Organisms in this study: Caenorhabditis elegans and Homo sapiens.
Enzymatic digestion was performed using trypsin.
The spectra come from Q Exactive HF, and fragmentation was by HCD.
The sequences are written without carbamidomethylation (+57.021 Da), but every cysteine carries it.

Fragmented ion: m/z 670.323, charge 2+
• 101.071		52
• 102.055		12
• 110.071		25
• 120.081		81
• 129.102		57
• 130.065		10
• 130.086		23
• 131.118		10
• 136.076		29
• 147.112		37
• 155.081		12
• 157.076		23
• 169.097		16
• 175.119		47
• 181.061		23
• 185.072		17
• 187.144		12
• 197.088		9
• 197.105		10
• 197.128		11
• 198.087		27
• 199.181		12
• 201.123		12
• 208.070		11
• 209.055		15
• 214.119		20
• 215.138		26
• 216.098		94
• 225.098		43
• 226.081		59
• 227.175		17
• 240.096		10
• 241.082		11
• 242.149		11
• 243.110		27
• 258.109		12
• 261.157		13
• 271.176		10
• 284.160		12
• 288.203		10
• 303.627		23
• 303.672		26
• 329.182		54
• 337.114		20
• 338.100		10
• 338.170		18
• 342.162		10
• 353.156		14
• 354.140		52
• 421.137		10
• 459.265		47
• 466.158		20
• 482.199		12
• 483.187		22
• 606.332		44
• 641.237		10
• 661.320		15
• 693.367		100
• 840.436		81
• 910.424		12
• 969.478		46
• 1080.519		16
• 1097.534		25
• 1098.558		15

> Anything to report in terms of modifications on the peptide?
None.

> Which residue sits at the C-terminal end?
That is arginine (R).

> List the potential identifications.
QNQEFSFGNLR (confident)

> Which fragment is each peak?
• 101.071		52 [a_1]
• 102.055		12 [immonium E]
• 110.071		25 [n/a]
• 120.081		81 [immonium F]
• 129.102		57 [n/a]
• 130.065		10 [n/a]
• 130.086		23 [n/a]
• 131.118		10 [n/a]
• 136.076		29 [n/a]
• 147.112		37 [n/a]
• 155.081		12 [n/a]
• 157.076		23 [n/a]
• 169.097		16 [n/a]
• 175.119		47 [y_1]
• 181.061		23 [n/a]
• 185.072		17 [n/a]
• 187.144		12 [n/a]
• 197.088		9 [n/a]
• 197.105		10 [n/a]
• 197.128		11 [n/a]
• 198.087		27 [n/a]
• 199.181		12 [n/a]
• 201.123		12 [n/a]
• 208.070		11 [n/a]
• 209.055		15 [n/a]
• 214.119		20 [n/a]
• 215.138		26 [n/a]
• 216.098		94 [n/a]
• 225.098		43 [b_2-H2O]
• 226.081		59 [b_2-NH3]
• 227.175		17 [n/a]
• 240.096		10 [int(QE-H2O)]
• 241.082		11 [n/a]
• 242.149		11 [n/a]
• 243.110		27 [b_2]
• 258.109		12 [int(QE)]
• 261.157		13 [n/a]
• 271.176		10 [y_2-NH3]
• 284.160		12 [n/a]
• 288.203		10 [y_2]
• 303.627		23 [n/a]
• 303.672		26 [y_5++]
• 329.182		54 [n/a]
• 337.114		20 [n/a]
• 338.100		10 [n/a]
• 338.170		18 [n/a]
• 342.162		10 [n/a]
• 353.156		14 [b_3-H2O]
• 354.140		52 [b_3-NH3]
• 421.137		10 [n/a]
• 459.265		47 [y_4]
• 466.158		20 [n/a]
• 482.199		12 [b_4-H2O]
• 483.187		22 [b_4-NH3]
• 606.332		44 [y_5]
• 641.237		10 [n/a]
• 661.320		15 [p-H2O++]
• 693.367		100 [y_6]
• 840.436		81 [y_7]
• 910.424		12 [n/a]
• 969.478		46 [y_8]
• 1080.519		16 [y_9-NH3]
• 1097.534		25 [y_9]
• 1098.558		15 [n/a]

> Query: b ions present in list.
b2.

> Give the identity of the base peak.
m/z 693.367 is labelled y_6, which refers to the last 6 residues (SFGNLR), charge 1+.

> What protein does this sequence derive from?
CWF19-like protein 2 (CWF19L2, Q2TBE0, Homo sapiens), residues 355 to 365.